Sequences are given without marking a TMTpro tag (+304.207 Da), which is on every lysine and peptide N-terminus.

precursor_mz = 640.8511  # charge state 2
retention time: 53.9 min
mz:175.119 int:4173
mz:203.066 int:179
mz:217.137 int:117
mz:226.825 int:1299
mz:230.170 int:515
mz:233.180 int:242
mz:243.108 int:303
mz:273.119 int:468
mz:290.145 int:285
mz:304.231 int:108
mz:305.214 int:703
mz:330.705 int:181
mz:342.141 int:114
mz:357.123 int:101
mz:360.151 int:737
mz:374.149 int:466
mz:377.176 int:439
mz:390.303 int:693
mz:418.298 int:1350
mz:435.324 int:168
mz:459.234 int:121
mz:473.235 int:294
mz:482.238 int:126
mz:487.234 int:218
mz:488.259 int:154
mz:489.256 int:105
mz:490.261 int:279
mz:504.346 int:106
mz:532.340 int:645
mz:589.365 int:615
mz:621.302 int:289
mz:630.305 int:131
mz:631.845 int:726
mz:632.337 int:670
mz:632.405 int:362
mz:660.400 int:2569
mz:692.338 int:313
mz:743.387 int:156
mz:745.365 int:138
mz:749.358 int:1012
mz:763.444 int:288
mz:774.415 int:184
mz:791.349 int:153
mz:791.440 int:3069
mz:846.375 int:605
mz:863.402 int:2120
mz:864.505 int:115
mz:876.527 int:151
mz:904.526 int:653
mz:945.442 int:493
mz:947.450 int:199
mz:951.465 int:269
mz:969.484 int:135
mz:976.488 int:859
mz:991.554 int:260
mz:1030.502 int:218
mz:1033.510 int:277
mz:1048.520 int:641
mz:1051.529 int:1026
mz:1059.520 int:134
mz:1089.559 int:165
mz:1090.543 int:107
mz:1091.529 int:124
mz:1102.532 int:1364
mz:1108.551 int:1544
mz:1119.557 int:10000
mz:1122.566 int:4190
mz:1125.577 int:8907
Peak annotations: {"y1 +R": 175.119, "y2 +D": 290.145, "y3 +S": 377.176, "y4 +I": 490.261, "y5 +M": 621.302, "y6 +A": 692.338, "y7 +G": 749.358, "y8 +N": 863.402, "b1 +L": 418.298, "b2 +N": 532.340, "b3 +G": 589.365, "b4 +A": 660.400, "b5 +M": 791.440, "b6 +I": 904.526, "b7 +S": 991.554, "y2-NH3": 273.119, "y3-NH3": 360.151, "y4-NH3": 473.235, "y8-NH3": 846.375, "b5-NH3": 774.415, "b8-NH3": 1089.559, "a1": 390.303, "a2": 504.346, "a4": 632.405, "a5": 763.444, "a6": 876.527, "p-H2O^2": 631.845, "p-NH3^2": 632.337, "int NGA": 243.108, "int NGAM": 374.149, "whole tag": 305.214}
Best match: LNGAMISDR, near certain, 99%
Modifications: only the fixed ones; Chemical formula: C47[13C]7H94N14[15N]2O17S; Mass error: -0.2 ppm; Source protein: Large ribosomal subunit assembly factor BipA (typA, Q6MRF0); Taxon: Bdellovibrio bacteriovorus; Order not fixed by the main ion series: none

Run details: The sample is from Bdellovibrio bacteriovorus HD100. Conditions of this sample: strain: HD100 and K-12 MG1655; material: cell pellet; genotype: wild type; medium: Ca/HEPES buffer. The proteins underwent trypsin digestion. The mass spectrometer used for acquisition was Orbitrap Fusion Lumos.